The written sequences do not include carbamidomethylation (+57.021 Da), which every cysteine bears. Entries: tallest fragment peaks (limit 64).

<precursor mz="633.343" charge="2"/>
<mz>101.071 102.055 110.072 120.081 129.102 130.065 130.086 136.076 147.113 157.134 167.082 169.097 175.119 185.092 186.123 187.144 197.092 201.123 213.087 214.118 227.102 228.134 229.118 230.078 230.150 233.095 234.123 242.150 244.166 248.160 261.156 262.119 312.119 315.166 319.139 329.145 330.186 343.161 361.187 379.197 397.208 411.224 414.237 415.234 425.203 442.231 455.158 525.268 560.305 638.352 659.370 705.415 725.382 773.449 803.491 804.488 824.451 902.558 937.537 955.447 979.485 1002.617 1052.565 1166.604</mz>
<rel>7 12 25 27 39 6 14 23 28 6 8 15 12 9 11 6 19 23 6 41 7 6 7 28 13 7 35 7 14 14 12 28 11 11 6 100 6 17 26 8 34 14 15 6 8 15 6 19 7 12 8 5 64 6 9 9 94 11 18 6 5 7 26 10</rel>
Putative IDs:
  VNDIVSLNYTK [99%]
PTMs: none | Formula: C56H92N14O19 | Calculated mass: 1264.6663 Da | Bonds covered: 10 of 10 | Protein: Microtubule-associated protein RP/EB family member 2 (MAPRE2, Q15555) | Residues: 67-77 | Protein's organism: Homo sapiens | Neutral mass: 1264.671 Da | Residues whose order the peaks leave open: none
Ion assignments: y1-H2O = 129.10 | y1-NH3 = 130.09 | Y immonium = 136.08 | y1 = 147.11 | a2 = 186.12 | b2-NH3 = 197.09 | int(SL) = 201.12 | b2 = 214.12 | int(LN) = 228.13 | int(DI) = 229.12 | int(ND) = 230.08 | y2-H2O = 230.15 | y2 = 248.16 | b3-NH3 = 312.12 | int(SLN) = 315.17 | b3 = 329.15 | int(NDI) = 343.16 | y3 = 411.22 | a4 = 414.24 | b4-NH3 = 425.20 | b4 = 442.23 | y4 = 525.27 | y5 = 638.35 | y6 = 725.38 | y7 = 824.45 | y8 = 937.54 | y9 = 1052.57 | y10 = 1166.60

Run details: Organism: Homo sapiens. How were the ions fragmented? By HCD.